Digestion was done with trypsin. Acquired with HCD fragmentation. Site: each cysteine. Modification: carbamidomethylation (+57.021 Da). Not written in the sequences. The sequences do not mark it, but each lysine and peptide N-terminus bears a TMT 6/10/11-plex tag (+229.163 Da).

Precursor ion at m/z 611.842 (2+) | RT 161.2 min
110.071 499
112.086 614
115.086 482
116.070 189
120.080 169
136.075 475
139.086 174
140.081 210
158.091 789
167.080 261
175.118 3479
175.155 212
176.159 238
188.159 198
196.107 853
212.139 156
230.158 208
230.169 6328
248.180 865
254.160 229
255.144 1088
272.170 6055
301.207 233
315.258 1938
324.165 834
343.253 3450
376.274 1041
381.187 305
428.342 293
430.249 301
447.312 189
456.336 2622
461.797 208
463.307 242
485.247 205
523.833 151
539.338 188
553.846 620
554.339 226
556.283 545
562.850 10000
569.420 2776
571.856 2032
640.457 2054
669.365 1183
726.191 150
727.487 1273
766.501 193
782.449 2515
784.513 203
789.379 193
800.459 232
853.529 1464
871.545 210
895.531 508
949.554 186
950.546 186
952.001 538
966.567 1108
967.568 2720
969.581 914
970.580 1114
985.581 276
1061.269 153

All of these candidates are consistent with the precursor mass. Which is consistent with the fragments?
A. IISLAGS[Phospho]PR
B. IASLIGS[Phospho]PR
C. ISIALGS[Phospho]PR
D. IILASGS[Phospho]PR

IILASGS[Phospho]PR (D).

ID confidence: very strong
Ions assigned: 175.118 -> y1, 272.170 -> y2, 343.253 -> b1, 456.336 -> b2, 569.420 -> b3, 640.457 -> b4, 727.487 -> b5, 784.513 -> b6, 158.091 -> y1-NH3, 254.160 -> y2-H2O, 255.144 -> y2-NH3, 485.247 -> y5-H3PO4, 556.283 -> y6-H3PO4, 669.365 -> y7-H3PO4, 782.449 -> y8-H3PO4, 766.501 -> b6-H2O, 853.529 -> b7-H3PO4, 315.258 -> a1, 428.342 -> a2, 562.850 -> precursor-H3PO4^2+, 112.086 -> imm. R-NH3, 230.169 -> intact tag